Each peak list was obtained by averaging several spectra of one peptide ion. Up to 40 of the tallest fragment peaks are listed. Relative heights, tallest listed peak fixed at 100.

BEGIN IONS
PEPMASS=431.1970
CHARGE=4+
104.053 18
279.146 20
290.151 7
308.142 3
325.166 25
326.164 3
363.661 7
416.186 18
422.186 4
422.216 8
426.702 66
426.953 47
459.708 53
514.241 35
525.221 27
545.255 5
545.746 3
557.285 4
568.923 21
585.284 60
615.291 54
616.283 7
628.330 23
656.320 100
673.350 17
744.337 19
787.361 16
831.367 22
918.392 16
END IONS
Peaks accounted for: y2 +DR = 290.151 | y4 +SH = 514.241 | y5 +T = 615.291 | y5 2+ = 308.142 | y6 +E = 744.337 | y7 +S = 831.367 | y7 2+ = 416.186 | y8 +S = 918.392 | y8 2+ = 459.708 | y9 2+ +M = 525.221 | b6 = 673.350 | y6-H2O 2+ = 363.661 | b3-NH3 = 325.166 | b4-NH3 = 422.216 | b5-NH3 = 585.284 | b6-NH3 = 656.320 | b7-NH3 = 787.361 | b10-H2O 2+ = 545.255 | b10-NH3 2+ = 545.746 | parent-H2O 4+ = 426.702 | parent-NH3 4+ = 426.953 | immonium M = 104.053 | b3-NH3 isotope = 326.164
Peptide candidates: {"QGRPYAMSSETSHDR": "almost certain"}
Molecular formula: C69H108N24O26S; Monoisotopic mass: 1720.7587 Da; Intensity explained: 89%; Bonds covered: 7 of 14; Order not fixed by the main ion series: Q1-A6, S12-H13, D14-R15

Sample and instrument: Organism(s): Zea mays. Peptides were fragmented with CID.